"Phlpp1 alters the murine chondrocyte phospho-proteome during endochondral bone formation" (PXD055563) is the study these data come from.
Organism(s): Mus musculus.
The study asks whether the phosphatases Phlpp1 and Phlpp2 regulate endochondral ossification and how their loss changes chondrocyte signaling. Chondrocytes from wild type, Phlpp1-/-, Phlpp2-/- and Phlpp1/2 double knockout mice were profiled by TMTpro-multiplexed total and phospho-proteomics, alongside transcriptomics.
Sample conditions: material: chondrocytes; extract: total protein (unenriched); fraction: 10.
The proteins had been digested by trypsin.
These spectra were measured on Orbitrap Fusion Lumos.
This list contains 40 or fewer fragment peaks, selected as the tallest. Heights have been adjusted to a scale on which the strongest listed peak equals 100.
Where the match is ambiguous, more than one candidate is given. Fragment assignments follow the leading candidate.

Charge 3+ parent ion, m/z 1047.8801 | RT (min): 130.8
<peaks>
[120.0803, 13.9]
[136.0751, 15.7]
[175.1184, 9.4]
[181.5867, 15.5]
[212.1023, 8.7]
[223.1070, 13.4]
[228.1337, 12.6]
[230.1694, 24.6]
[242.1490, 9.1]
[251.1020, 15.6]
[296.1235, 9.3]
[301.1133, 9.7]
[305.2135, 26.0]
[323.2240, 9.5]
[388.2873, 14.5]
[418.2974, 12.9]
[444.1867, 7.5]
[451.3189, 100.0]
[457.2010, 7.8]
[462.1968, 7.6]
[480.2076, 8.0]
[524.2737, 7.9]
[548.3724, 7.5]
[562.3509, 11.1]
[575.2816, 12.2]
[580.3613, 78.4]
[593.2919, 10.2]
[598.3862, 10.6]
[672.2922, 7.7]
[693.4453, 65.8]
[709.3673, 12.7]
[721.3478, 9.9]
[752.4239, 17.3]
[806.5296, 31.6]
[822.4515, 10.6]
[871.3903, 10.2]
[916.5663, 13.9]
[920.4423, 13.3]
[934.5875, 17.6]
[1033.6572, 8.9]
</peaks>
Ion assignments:
- y1, 451.32
- y2, 580.36
- y3, 693.45
- y4, 806.53
- y5, 934.59
- y6, 1033.66
- b2, 251.10
- b5, 480.21
- b6, 593.29
- b7, 721.35
- b9, 920.44
- y2-18, 562.35
- b5-18, 462.20
- b6-18, 575.28
- a2, 223.11
- int. NI, 228.13
- int. IQ, 242.15
- int. NDA, 301.11
- int. NIND, 457.20
- Y immonium, 136.08
- cleaved tag, 305.21
Putative IDs: {"SYATGIQAQGGTNINDAMLMAVQLLEK[TMTpro]": 0.90}
Mods: a TMTpro tag on K27 | Theoretical neutral mass: 3140.6171 Da | Explained intensity: 68% | Protein match: Inter-alpha-trypsin inhibitor heavy chain H4 (ITIH4, Q3T052) | Position in protein: 340-366 | Order not fixed by the main ion series: S1-Y2, A3-G5, A8-Q9, G10-A21